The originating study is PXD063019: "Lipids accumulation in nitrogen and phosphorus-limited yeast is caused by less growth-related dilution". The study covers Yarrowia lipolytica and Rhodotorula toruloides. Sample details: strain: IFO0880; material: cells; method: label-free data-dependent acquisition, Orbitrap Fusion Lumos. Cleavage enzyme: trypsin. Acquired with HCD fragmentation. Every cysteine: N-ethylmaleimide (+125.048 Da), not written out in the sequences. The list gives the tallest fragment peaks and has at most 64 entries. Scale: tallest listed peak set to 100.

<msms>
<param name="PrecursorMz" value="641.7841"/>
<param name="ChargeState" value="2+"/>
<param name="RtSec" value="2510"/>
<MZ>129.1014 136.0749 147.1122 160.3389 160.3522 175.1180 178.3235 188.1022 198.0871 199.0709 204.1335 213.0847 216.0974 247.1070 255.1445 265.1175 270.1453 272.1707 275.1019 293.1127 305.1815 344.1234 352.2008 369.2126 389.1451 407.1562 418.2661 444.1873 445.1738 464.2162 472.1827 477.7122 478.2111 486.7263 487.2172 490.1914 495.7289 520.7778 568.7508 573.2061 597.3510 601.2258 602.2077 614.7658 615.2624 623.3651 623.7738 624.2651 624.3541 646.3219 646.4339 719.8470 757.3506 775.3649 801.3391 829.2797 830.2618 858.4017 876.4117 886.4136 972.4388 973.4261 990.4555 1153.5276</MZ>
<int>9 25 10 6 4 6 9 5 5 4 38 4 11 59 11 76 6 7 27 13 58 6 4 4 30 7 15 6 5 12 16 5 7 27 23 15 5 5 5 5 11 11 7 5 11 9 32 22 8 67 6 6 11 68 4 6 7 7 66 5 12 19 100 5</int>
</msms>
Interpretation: EYNTECITGK
Assignment confidence: 0.99
PTMs: only the fixed ones
Chemical formula: C54H83N13O21S
Calculated monoisotopic mass: 1281.5547 Da
Error: -0.8 ppm
Explained intensity: 69%
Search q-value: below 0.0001
Order not shown by the fragments: none
Interpreted peaks: 129.10 (y1-H2O), 136.07 (immonium Y), 147.11 (y1), 188.10 (internal-NT-CO), 198.09 (internal-NT-H2O), 204.13 (y2), 216.10 (internal-NT), 265.12 (a2), 275.10 (b2-H2O), 293.11 (b2), 305.18 (y3), 389.15 (b3-H2O), 407.16 (b3), 418.27 (y4), 486.73 (y8-H2O^2), 487.22 (y8-NH3^2), 490.19 (b4-H2O), 495.73 (y8^2), 568.75 (y9-NH3^2), 646.32 (y5), 757.35 (y6-H2O), 775.36 (y6), 858.40 (y7-H2O), 876.41 (y7), 972.44 (y8-H2O), 973.43 (y8-NH3), 990.46 (y8), 1153.53 (y9)